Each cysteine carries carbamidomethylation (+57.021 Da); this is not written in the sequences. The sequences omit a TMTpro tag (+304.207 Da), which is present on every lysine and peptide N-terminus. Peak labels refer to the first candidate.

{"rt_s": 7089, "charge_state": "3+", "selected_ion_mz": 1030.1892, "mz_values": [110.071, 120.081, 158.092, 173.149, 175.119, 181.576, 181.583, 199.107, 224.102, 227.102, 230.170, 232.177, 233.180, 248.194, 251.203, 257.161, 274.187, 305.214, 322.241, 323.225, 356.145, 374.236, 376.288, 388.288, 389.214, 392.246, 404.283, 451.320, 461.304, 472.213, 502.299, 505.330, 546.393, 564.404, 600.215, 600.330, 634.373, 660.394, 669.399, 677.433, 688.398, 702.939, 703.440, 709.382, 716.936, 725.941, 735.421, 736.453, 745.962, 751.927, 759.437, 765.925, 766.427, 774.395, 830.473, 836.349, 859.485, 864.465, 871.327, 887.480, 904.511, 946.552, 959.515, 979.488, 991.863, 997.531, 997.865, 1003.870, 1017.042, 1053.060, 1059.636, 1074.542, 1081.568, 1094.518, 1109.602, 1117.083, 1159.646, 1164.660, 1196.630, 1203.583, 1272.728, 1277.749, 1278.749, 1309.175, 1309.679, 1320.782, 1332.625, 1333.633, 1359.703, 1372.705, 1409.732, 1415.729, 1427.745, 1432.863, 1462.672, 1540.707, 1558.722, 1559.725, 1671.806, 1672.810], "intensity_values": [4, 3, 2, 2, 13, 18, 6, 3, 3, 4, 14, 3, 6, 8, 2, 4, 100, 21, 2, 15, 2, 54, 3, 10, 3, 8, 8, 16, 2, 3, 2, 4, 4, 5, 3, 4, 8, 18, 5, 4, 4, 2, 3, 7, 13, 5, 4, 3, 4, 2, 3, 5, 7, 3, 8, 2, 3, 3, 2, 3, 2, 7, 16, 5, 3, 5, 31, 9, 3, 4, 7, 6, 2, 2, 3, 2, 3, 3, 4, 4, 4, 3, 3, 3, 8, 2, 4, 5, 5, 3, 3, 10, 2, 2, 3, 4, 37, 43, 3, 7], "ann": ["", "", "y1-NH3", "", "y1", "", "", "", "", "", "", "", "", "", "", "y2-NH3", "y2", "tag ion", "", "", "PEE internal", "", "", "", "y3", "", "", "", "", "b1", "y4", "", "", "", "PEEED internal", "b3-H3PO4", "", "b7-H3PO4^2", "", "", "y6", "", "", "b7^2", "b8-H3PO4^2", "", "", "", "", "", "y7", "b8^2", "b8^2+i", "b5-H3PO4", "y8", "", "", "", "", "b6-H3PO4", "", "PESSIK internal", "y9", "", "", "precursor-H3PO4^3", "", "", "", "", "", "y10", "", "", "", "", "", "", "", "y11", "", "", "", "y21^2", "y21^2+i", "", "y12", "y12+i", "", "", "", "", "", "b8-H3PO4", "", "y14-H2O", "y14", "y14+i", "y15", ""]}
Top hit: S[+79.9663]PESSIKIPEEEDEAASVLDVR
Probability correct: 0.98
Elemental formula: C117[13C]14H217N28[15N]4O50P
Backbone bonds with an ion: 14 of 21
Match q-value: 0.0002
Protein match: REST corepressor 1 (Rcor1, Q8CFE3)
Protein's organism: Mus musculus
Neutral mass: 3087.546 Da

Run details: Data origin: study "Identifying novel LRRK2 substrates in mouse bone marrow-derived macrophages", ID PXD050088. The specimen is from Mus musculus. Proteins were cut into peptides with trypsin. Spectra were recorded on Orbitrap Eclipse using HCD fragmentation.